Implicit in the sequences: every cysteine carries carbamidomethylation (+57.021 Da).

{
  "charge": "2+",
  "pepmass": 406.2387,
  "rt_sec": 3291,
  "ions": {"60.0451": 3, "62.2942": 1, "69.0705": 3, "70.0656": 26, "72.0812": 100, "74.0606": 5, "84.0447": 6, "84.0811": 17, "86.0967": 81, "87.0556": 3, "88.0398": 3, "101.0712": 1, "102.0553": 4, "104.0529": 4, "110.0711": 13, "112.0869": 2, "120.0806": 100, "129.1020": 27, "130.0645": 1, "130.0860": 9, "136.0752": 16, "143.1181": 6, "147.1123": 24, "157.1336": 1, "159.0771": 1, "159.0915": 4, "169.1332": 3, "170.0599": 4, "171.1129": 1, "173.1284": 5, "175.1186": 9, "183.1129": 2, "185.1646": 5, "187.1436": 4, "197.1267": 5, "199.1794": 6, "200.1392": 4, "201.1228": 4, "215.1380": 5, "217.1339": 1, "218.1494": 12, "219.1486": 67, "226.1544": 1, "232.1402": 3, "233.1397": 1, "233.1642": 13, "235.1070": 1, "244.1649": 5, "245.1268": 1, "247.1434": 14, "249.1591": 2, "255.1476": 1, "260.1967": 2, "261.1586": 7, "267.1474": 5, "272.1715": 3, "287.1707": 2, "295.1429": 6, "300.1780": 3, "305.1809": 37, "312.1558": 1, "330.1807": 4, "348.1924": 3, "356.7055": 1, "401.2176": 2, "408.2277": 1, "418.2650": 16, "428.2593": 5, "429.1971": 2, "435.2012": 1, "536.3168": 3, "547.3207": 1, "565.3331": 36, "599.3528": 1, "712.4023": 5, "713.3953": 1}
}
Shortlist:
  VFFISAK (confidence 0.99)
Molecular formula: C41H62N8O9; Calculated mass: 810.4640 Da; Precursor mass error: -1.4 ppm; Bonds covered: 6 of 6; Residues whose order the peaks leave open: none
Assigned peaks:
mz,ion
60.0451,S immonium
72.0812,V immonium
84.0811,K-17 immonium
86.0967,L/I immonium
120.0806,F immonium
129.1020,y1-18
130.0860,y1-17
147.1123,y1
159.0771,internal SA
200.1392,y2-18
201.1228,y2-17
218.1494,y2
219.1486,a2
233.1642,internal FI-28
247.1434,b2
261.1586,internal FI
267.1474,internal FF-28
287.1707,y3-18
295.1429,internal FF
305.1809,y3
348.1924,y6-17^2
356.7055,y6^2
408.2277,internal FFI
418.2650,y4
547.3207,y5-18
565.3331,y5
712.4023,y6

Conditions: The sample was sourced from Nasonia vitripennis. Proteins were cut into peptides with trypsin. The experiment used Q Exactive HF as its mass spectrometer.